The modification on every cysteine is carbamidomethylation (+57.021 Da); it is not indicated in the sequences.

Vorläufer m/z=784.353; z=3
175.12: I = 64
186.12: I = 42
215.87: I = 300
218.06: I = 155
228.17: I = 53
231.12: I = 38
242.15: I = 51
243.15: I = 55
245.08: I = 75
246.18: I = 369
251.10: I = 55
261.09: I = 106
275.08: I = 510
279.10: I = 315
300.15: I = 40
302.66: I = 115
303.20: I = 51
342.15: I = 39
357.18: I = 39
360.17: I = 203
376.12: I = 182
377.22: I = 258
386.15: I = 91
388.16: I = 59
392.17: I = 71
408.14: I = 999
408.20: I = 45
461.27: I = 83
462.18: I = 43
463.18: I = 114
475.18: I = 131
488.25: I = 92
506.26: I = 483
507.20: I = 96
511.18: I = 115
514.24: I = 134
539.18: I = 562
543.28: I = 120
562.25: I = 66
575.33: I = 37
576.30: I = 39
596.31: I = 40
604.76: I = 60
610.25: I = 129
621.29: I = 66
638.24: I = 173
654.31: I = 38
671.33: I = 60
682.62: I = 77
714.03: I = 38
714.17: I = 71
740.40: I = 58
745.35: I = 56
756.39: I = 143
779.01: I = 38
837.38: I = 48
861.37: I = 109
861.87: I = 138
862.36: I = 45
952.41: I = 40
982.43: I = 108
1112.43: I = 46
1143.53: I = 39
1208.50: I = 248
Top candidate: CGGIGGKPGCAKPCDTCNGTGVK
Posterior probability: 90%
Mods: only the fixed ones
Chemical formula: C92H155N31O33S4
Calculated mass: 2350.0286 Da
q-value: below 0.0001
Species: Echinococcus multilocularis
Precursor neutral mass: 2350.037 Da
Order not shown by the fragments: C1-G2, G5-K7, P8-K12, P13-N18, G19-T20, V22-K23
Interpreted peaks:
175.12: I = 64 ?
186.12: I = 42 ?
215.87: I = 300 ?
218.06: I = 155 b2
228.17: I = 53 y2-H2O
231.12: I = 38 ?
242.15: I = 51 ?
243.15: I = 55 GGK internal
245.08: I = 75 ?
246.18: I = 369 y2
251.10: I = 55 ?
261.09: I = 106 ?
275.08: I = 510 b3
279.10: I = 315 ?
300.15: I = 40 ?
302.66: I = 115 ?
303.20: I = 51 y3
342.15: I = 39 ?
357.18: I = 39 ?
360.17: I = 203 a4
376.12: I = 182 ?
377.22: I = 258 ?
386.15: I = 91 PGCA internal
388.16: I = 59 b4
392.17: I = 71 ?
408.14: I = 999 ?
408.20: I = 45 ?
461.27: I = 83 y5
462.18: I = 43 ?
463.18: I = 114 ?
475.18: I = 131 ?
488.25: I = 92 ?
506.26: I = 483 ?
507.20: I = 96 ?
511.18: I = 115 ?
514.24: I = 134 PGCAK internal
539.18: I = 562 ?
543.28: I = 120 ?
562.25: I = 66 ?
575.33: I = 37 ?
576.30: I = 39 ?
596.31: I = 40 ?
604.76: I = 60 y11^2+
610.25: I = 129 ?
621.29: I = 66 ?
638.24: I = 173 ?
654.31: I = 38 ?
671.33: I = 60 ?
682.62: I = 77 ?
714.03: I = 38 ?
714.17: I = 71 ?
740.40: I = 58 ?
745.35: I = 56 ?
756.39: I = 143 ?
779.01: I = 38 ?
837.38: I = 48 ?
861.37: I = 109 y16^2+
861.87: I = 138 y16^2+ iso1
862.36: I = 45 ?
952.41: I = 40 ?
982.43: I = 108 y19^2+
1112.43: I = 46 ?
1143.53: I = 39 b12
1208.50: I = 248 y11

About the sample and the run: In terms of species, the sample is from Echinococcus multilocularis. Experimental condition: material: metacestode vesicle tissue; method: nanoLC C18, Q Exactive, data-dependent label-free. Digestion of the proteins employed trypsin. For these spectra the fragmentation method was HCD.